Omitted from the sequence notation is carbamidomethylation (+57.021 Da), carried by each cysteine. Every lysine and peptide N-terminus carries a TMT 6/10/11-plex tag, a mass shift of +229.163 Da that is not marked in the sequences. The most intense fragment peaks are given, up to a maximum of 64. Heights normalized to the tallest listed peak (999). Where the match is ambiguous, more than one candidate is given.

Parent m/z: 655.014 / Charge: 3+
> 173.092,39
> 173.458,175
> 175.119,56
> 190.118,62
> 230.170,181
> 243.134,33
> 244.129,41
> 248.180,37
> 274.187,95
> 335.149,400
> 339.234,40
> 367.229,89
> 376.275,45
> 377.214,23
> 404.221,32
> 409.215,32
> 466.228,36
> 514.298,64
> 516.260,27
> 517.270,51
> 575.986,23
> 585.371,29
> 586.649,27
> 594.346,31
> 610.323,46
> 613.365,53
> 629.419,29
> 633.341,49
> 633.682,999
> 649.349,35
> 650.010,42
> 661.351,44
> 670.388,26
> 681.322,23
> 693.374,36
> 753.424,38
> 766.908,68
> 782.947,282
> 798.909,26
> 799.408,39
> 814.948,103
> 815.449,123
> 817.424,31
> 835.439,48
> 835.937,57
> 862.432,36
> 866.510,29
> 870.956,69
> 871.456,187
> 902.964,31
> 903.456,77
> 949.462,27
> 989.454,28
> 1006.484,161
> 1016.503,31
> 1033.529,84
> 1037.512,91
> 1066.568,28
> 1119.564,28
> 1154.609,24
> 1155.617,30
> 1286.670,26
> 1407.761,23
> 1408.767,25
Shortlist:
#1 HFVGM[+15.9949]LPEKDCR - very strong, 99%
Monoisotopic mass: 1962.0221 Da
Matched intensity: 54%
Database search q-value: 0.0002
Protein match: Destrin (DSTN, P60981)
Neutral mass: 1962.020 Da
Fragment annotation: y1 (175.119), y2 (335.149), y4++ (404.221), y6 (1033.529), y6++ (517.270), y11++ (798.909), b1 (367.229), b2 (514.298), b3 (613.365), b4 (670.388), b5 (817.424), b5++ (409.215), b10++ (814.948), y6-NH3 (1016.503), y9-CH4SO (1286.670), y11-CH4SO++ (766.908), b5-CH4SO (753.424), b5-H2O (799.408), b6-CH4SO (866.510), a1 (339.234), a3 (585.371), parent-CH4SO+++ (633.682), cleaved tag (230.170), b10++ isotope (815.449)

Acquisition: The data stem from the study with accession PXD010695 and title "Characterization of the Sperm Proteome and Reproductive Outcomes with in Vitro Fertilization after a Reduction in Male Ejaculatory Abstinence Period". Material from Homo sapiens was analysed. Sample conditions: material: sperm from semen; clinical group: normal. Proteolytic enzyme: trypsin. Note that the data were acquired on Orbitrap Fusion with HCD fragmentation.